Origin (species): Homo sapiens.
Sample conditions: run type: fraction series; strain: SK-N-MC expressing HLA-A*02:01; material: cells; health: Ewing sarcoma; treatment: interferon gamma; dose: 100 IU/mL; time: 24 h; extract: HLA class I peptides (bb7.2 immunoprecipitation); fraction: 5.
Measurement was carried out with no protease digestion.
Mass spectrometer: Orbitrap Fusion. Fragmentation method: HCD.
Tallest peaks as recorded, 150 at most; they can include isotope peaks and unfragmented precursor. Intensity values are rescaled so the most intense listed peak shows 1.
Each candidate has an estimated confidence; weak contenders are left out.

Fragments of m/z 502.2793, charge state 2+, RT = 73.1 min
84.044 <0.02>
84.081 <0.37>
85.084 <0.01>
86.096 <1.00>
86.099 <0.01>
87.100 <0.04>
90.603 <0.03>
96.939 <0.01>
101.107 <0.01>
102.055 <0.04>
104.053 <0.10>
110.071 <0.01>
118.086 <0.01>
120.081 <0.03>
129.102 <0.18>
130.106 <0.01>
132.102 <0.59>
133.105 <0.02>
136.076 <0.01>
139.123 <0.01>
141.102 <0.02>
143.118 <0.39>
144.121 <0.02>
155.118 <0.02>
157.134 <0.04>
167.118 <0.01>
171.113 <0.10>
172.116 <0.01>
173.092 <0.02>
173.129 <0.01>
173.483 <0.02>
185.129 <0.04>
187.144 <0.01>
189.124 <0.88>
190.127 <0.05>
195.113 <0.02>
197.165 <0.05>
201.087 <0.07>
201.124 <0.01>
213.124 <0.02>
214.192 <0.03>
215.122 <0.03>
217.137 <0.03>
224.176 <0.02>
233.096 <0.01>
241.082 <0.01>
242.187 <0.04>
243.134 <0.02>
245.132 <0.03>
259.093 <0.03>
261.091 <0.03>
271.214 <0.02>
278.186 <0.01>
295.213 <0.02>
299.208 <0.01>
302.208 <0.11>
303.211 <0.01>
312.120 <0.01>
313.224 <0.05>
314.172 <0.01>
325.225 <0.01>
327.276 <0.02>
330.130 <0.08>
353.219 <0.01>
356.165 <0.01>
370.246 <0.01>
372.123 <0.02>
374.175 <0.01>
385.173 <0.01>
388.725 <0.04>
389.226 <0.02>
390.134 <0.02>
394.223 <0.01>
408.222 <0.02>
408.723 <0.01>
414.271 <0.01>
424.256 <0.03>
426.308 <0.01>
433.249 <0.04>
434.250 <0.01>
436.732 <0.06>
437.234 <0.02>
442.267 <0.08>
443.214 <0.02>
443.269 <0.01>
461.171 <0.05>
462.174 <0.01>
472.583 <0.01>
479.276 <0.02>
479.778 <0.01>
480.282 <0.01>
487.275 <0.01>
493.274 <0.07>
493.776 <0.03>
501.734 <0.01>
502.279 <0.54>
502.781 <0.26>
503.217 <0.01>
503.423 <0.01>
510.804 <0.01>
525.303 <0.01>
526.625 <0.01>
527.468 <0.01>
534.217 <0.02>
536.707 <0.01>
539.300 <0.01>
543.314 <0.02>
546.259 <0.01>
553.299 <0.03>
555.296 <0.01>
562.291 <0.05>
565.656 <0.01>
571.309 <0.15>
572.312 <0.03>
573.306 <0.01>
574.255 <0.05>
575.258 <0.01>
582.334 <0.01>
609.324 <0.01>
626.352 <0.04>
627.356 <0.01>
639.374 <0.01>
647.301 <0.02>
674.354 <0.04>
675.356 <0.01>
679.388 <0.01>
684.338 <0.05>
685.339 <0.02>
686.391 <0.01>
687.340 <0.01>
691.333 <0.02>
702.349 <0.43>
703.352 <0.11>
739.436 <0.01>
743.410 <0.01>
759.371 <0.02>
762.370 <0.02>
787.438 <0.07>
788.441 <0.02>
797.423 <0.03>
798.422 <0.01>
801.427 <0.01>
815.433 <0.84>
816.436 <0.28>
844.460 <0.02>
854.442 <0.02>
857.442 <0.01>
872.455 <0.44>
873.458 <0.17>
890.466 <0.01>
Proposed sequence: KLAEEMLGL 0.99
Molecular formula: C44H78N10O14S
Calculated monoisotopic mass: 1002.5420 Da
Mass error: +2.1 ppm
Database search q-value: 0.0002
Protein match: Vesicle transport protein USE1 (USE1, Q9NZ43)
Position in protein: 171-179
Stretches of unproven order: K1-L2
Annotated peaks:
- y1 +L, 132.102
- y2 +G, 189.124
- y3 +L, 302.208
- y4 +M, 433.249
- y5 +E, 562.291
- y6 +E, 691.333
- y7 +A, 762.370
- b2 +KL, 242.187
- b3 +A, 313.224
- b4 +E, 442.267
- b5 +E, 571.309
- b6 +M, 702.349
- b7 +L, 815.433
- b7^2, 408.222
- b8 +G, 872.455
- b8^2, 436.732
- y2-H2O, 171.113
- y8-H2O, 857.442
- b2-H2O, 224.176
- b3-H2O, 295.213
- b4-H2O, 424.256
- b4-NH3^2, 213.124
- b5-H2O, 553.299
- b6-H2O, 684.338
- b7-H2O, 797.423
- b8-H2O, 854.442
- a1, 101.107
- a2, 214.192
- a4, 414.271
- a5, 543.314
- a6, 674.354
- a7, 787.438
- a8, 844.460
- prec-H2O^2, 493.274
- prec^2, 502.279
- int(LA-CO), 157.134
- int(AE-CO), 173.092
- int(LA), 185.129
- int(AE), 201.087
- int(ML-CO), 217.137
- int(EM-CO), 233.096
- int(EE-H2O), 241.082
- int(ML), 245.132
- int(EE), 259.093
- int(EM), 261.091
- int(AEE-H2O), 312.120
- int(LAE), 314.172
- int(AEE), 330.130
- int(EML-H2O), 356.165
- int(EEM-H2O), 372.123
- int(EML), 374.175
- int(EEM), 390.134
- int(LAEE), 443.214
- int(AEEM), 461.171
- int(EEML), 503.217
- imm(E-H2O), 84.044
- imm(K-NH3), 84.081
- imm(L/I), 86.096
- imm(E), 102.055
- imm(M), 104.053
- imm(K-NH3) M+1, 85.084
- imm(L/I) M+1, 87.100
- y1 M+1, 133.105
- y2-H2O M+1, 172.116
- y2 M+1, 190.127
- y3 M+1, 303.211
- b7^2 M+1, 408.723
- y4 M+1, 434.250
- b8^2 M+1, 437.234
- b4 M+1, 443.269
- int(AEEM) M+1, 462.174
- prec-H2O^2 M+1, 493.776
- prec^2 M+1, 502.781
- b5 M+1, 572.312
- a6 M+1, 675.356
- b6-H2O M+1, 685.339
- b6 M+1, 703.352
- a7 M+1, 788.441
- b7-H2O M+1, 798.422
- b7 M+1, 816.436
- b8 M+1, 873.458